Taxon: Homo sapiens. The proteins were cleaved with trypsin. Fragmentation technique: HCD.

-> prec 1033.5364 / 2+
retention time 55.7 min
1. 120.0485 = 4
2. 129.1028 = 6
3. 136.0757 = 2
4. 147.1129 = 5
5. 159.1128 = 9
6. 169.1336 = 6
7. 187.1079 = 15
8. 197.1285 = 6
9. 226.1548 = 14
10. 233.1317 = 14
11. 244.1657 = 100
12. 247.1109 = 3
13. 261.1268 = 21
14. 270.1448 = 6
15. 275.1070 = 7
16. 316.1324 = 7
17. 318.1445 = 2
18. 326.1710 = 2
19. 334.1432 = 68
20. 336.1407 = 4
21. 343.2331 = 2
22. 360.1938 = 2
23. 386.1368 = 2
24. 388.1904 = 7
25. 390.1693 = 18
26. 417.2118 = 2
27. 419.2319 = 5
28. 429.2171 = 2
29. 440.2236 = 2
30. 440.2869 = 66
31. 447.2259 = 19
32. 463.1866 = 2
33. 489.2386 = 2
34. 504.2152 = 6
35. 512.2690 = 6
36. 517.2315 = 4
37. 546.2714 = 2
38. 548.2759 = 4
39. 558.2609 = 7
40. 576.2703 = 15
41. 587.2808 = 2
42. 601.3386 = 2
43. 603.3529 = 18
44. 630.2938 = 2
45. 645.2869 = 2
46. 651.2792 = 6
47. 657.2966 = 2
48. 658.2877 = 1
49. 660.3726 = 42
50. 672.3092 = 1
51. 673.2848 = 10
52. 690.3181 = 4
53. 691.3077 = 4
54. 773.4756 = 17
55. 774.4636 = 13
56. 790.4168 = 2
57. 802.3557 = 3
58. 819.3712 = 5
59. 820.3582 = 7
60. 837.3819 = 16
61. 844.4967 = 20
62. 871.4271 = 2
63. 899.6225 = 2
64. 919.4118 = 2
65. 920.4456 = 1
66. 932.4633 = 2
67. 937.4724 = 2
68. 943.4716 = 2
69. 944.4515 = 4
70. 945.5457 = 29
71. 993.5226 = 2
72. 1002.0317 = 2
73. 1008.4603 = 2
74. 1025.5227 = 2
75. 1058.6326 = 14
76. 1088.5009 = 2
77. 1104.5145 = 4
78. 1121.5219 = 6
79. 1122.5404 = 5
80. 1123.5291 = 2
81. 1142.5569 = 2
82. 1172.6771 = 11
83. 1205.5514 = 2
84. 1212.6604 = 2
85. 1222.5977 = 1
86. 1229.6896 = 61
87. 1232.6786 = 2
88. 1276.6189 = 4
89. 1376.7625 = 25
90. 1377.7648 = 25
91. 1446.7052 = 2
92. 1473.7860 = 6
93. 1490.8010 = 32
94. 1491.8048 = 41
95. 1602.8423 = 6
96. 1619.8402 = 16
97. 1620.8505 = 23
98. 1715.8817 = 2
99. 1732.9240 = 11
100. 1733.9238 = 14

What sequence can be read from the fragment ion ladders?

Precursor at m/z 1033.5364 and 2+, hence neutral mass 2065.058 Da.

y ladder (C-terminus first), start = water + proton (19.018):
y1 147.1129: +128.0951 = K
y2 244.1657: +97.0528 = P
y3 343.2331: +99.0674 = V
y4 440.2869: +97.0538 = P
y5 603.3529: +163.0660 = Y
y6 660.3726: +57.0197 = G
y8 844.4967: +184.1241 = a gap (could be A + L/I, in either order)
y9 945.5457: +101.0490 = T
y10 1058.6326: +113.0869 = L/I
y11 1172.6771: +114.0445 = N
y12 1229.6896: +57.0125 = G
y13 1376.7625: +147.0729 = F
y14 1490.8010: +114.0385 = N
y15 1619.8402: +129.0392 = E
y16 1732.9240: +113.0838 = L/I
Spacing between the final y ion and MH+: 333.14 = a gap (could be F + W, in either order)

b series from the N-terminal end, starting value H+ (1.007):
b2 187.1079: +186.1006 = a gap (could be S + V, in either order)
b3 334.1432: +147.0353 = M(+15.99)
b4 447.2259: +113.0827 = L/I
b5 576.2703: +129.0444 = E
b6 690.3181: +114.0478 = N
b7 837.3819: +147.0638 = F
b9 1008.4603: +171.0784 = a gap (could be G + N, in either order)
b11 1222.5977: +214.1374 = a gap (could be L/I + T, in either order)

Putting the steps together: <gap 186.1006>M[Oxidation]LENFGNLT<gap 184.1241>GYPVPK. This is not a full sequence. L = Leu or Ile.

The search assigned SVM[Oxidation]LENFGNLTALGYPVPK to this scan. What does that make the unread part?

SV weighs 186.100, for the gap of 186.1006.
AL weighs 184.121, for the gap of 184.1241.
Calculated mass 2065.055 Da; observed 2065.058 Da.

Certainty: very high
Labelled peaks: 147.1129 y1, 244.1657 y2, 343.2331 y3, 440.2869 y4, 603.3529 y5, 660.3726 y6, 844.4967 y8, 945.5457 y9, 1058.6326 y10, 1172.6771 y11, 1229.6896 y12, 1376.7625 y13, 1490.8010 y14, 1619.8402 y15, 1732.9240 y16, 187.1079 b2, 334.1432 b3, 447.2259 b4, 576.2703 b5, 690.3181 b6, 837.3819 b7, 1008.4603 b9, 1121.5219 b10, 1222.5977 b11, 129.1028 y1-H2O, 226.1548 y2-H2O, 1212.6604 y12-NH3, 1473.7860 y14-NH3, 1602.8423 y15-NH3, 1715.8817 y16-NH3, 270.1448 b3-CH4SO, 316.1324 b3-H2O, 429.2171 b4-H2O, 512.2690 b5-CH4SO, 558.2609 b5-H2O, 672.3092 b6-H2O, 673.2848 b6-NH3, 819.3712 b7-H2O, 820.3582 b7-NH3, 944.4515 b9-CH4SO, 1104.5145 b10-NH3, 1205.5514 b11-NH3, 1446.7052 b14-NH3, 159.1128 a2, 419.2319 a4, 548.2759 a5, 169.1336 int. PV-CO, 197.1285 int. PV, 233.1317 int. M[Oxidation]L-CO, 247.1109 int. VM[Oxidation], 261.1268 int. M[Oxidation]L, 318.1445 int. GYP, 360.1938 int. VM[Oxidation]L, 390.1693 int. M[Oxidation]LE, 417.2118 int. GYPV, 489.2386 int. VM[Oxidation]LE, 504.2152 int. M[Oxidation]LEN, 136.0757 Y immonium, 1377.7648 y13+i, 1491.8048 y14+i, 1620.8505 y15+i, 1733.9238 y16+i